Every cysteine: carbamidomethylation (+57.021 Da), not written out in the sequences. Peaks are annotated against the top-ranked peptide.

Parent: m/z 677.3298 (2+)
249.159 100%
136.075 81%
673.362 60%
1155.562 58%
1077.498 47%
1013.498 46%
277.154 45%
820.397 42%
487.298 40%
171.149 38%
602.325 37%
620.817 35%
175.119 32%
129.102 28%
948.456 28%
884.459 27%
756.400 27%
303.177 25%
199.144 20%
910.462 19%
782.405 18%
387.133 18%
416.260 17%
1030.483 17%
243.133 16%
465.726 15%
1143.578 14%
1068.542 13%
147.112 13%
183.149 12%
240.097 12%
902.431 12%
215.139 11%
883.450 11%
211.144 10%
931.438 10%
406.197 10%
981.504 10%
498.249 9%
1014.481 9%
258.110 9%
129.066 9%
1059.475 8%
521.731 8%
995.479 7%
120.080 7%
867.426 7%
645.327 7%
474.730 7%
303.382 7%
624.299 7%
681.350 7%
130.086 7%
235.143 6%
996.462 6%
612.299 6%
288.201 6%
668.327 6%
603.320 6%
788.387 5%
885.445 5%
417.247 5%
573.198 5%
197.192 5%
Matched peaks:
136.075: Imm-Y
175.119: y1
215.139: LE-CO internal
240.097: EQ-H2O internal
243.133: LE internal
249.159: a2
258.110: EQ internal
277.154: b2
303.177: y2
406.197: b3
416.260: y3
465.726: y8-H2O^2+
474.730: y8^2+
487.298: y4
602.325: y5
645.327: prec-CH4SO^2+
668.327: prec-H2O^2+
673.362: y6
756.400: y7-CH4SO
820.397: y7
884.459: y8-CH4SO
948.456: y8
1013.498: y9-CH4SO
1077.498: y9
Match: YLEQM[+15.9949]ADAIQR
Match confidence: almost certain
Next best: none close
Modifications: oxidation on M5
Calculated monoisotopic mass: 1352.6395 Da
Error: +4.1 ppm
Intensity explained: 60%
Cleavages seen: 9 of 10
Probable co-eluting peptide: VVSSAQTTYELR/2 at m/z 677.35, with b2 199.144, y2 288.201, y3 417.247, y6 782.405, y7 910.462, y8 981.504, y10 1155.562

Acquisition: Digested with trypsin. Peptides were fragmented with HCD.